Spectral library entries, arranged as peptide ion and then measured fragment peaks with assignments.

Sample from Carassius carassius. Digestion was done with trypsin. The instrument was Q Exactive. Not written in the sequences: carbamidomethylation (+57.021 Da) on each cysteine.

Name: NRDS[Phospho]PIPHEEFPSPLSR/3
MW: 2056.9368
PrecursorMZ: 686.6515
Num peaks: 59
158.276 3
162.565 4
162.607 9
175.119 20 y1
187.108 45
195.040 4
207.124 5 int. PH-CO
212.066 4
229.094 6
235.119 34 int. PH
235.140 4
276.168 8
320.684 4
356.072 6
359.029 12
361.025 9
364.162 6 int. PHE
376.161 5
386.180 7 b3
418.810 10
423.235 8
430.091 9
431.085 5
438.346 6
455.201 42 b4-H3PO4
463.920 5
472.292 7 y4
494.690 5
514.746 6 b9-H3PO4 2+
530.265 9
538.260 12
543.805 6
547.037 9
579.270 12 b10-H3PO4 2+
599.788 9 y10 2+
605.290 6
637.340 12
650.394 16
650.498 10
654.332 10
656.371 83 y6
665.339 40 b6-H3PO4
666.324 49
713.140 8
735.321 21 a6
763.317 41 b6
781.344 100
789.378 7
803.437 43 y7
928.410 64
932.483 32 y8
1033.500 10
1061.531 67 y9
1140.505 20
1156.491 14
1157.508 26
1295.645 81 y11
1810.877 11
2065.103 12
Estimated probability: 99%

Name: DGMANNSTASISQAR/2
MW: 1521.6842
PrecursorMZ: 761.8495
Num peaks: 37
153.555 4
162.418 4
162.473 9
162.531 5
175.119 12 y1
193.916 4
205.673 5
207.169 5
240.873 5
246.389 6
272.167 6
276.071 6
288.553 6
304.097 39 b3
311.296 6
351.938 7
374.215 10 y3
389.009 8
418.555 10
418.603 8
461.246 54 y4
546.332 9
546.734 9
574.331 17 y5
649.966 14
661.364 62 y6
732.397 62 y7
833.444 100 y8
920.469 79 y9
962.834 11
1004.474 33
1017.486 15 y10-NH3
1021.001 12
1034.514 45 y10
1148.557 90 y11
1202.561 15 y12-NH3
1219.594 16 y12
Estimated probability: 99%